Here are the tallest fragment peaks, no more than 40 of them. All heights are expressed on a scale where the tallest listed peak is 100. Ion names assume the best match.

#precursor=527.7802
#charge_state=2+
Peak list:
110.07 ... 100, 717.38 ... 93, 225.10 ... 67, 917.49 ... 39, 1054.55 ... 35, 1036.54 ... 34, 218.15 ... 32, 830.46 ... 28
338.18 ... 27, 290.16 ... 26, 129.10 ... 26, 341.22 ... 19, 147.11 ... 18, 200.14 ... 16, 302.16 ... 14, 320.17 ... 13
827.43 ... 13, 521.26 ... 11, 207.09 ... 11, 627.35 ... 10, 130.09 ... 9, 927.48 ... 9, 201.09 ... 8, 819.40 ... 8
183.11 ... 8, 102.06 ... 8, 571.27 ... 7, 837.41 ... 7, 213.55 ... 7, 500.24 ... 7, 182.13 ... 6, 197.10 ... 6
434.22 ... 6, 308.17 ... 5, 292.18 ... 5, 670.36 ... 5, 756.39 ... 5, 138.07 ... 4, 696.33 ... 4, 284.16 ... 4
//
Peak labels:
147.11  y1
218.15  y2
434.22  y4
521.26  y5
717.38  y7
830.46  y8
917.49  y9
225.10  b2
338.18  b3
837.41  b8
129.10  y1-H2O
130.09  y1-NH3
200.14  y2-H2O
207.09  b2-H2O
320.17  b3-H2O
819.40  b8-H2O
197.10  a2
1054.55  prec
201.09  EA internal
284.16  PVS internal
500.24  PVSSE internal
571.27  PVSSEA internal
102.06  Imm-E
110.07  Imm-H
Possible identities:
#1 HSIPVSSEAK (prob. 99%)
Mods: none | Theoretical neutral mass: 1053.5455 Da | Explained intensity: 77% | Backbone bonds with an ion: 7 of 9 | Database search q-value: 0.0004 | Precursor neutral mass: 1053.546 Da

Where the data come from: Taxonomy: Nicotiana benthamiana. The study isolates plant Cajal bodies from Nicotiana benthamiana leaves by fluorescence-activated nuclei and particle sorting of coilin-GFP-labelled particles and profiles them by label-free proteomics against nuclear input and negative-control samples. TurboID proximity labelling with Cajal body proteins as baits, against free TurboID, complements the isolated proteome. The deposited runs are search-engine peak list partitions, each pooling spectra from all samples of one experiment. Sample details: material: leaf; extract: streptavidin-enriched biotinylated proteins; treatment: biotin labelling; method: Q Exactive HF, top7; pooled peak list. Enzymatic digestion was performed using trypsin. Multiply charged fragments may be listed at their singly charged m/z, since the data were charge-deconvoluted.